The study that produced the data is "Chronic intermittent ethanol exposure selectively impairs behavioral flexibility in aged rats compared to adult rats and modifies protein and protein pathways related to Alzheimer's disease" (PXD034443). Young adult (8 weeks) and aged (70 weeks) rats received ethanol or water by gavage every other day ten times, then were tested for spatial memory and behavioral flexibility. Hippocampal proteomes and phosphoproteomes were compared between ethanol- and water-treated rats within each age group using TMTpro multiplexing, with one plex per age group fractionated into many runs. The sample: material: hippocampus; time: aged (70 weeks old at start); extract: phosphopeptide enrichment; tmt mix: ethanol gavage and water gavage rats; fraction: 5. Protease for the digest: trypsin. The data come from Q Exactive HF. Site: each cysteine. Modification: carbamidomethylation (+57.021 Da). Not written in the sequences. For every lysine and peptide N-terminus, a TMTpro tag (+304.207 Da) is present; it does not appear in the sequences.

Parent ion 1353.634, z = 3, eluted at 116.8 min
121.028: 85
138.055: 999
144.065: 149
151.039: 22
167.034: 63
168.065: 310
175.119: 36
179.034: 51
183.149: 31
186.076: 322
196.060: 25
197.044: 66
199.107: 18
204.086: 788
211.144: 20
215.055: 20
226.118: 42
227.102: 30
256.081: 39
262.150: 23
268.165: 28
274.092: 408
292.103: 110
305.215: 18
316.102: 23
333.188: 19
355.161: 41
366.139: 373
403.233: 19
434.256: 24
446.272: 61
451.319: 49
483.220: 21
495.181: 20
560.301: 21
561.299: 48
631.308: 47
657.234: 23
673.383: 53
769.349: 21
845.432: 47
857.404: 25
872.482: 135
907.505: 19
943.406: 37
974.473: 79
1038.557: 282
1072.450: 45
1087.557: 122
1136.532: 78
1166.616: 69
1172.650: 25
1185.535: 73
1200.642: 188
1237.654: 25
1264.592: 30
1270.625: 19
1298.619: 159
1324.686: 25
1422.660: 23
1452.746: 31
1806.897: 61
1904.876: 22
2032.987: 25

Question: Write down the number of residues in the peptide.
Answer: The peptide is 36 residues long.

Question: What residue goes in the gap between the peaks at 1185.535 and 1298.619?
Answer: Between the peaks lies a gap of 113.084, matching leucine or isoleucine (L/I), for which the residue mass is 113.084.

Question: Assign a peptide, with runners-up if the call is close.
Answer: EGS[Phospho]LGDELLPLGYAEPEPQEGASAGAPS[Phospho]PTLDLASR
Reliability: firm, 99%

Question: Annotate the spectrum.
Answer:
175.119  y1
226.118  int(GAP)
262.150  y2
268.165  int(PLG)
305.215  tag ion
333.188  y3
355.161  int(EPQ)
434.256  b1
446.272  y4
483.220  int(PQEGA)
560.301  b3-H3PO4
561.299  y5
631.308  int(PLGYAE)
673.383  b4-H3PO4
845.432  b6-H3PO4
872.482  y8
943.406  b6
974.473  b7-H3PO4
1038.557  y10-H3PO4
1072.450  b7
1087.557  b8-H3PO4
1136.532  y10
1166.616  y12-H3PO4
1185.535  b8
1200.642  b9-H3PO4
1237.654  y13-H3PO4
1264.592  y12
1270.625  a9
1298.619  b9
1324.686  y14-H3PO4
1422.660  y14
1452.746  y16-H3PO4
1806.897  y19-H3PO4
1904.876  y19
2032.987  y21-H3PO4

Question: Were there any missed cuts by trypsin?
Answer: No missed sites.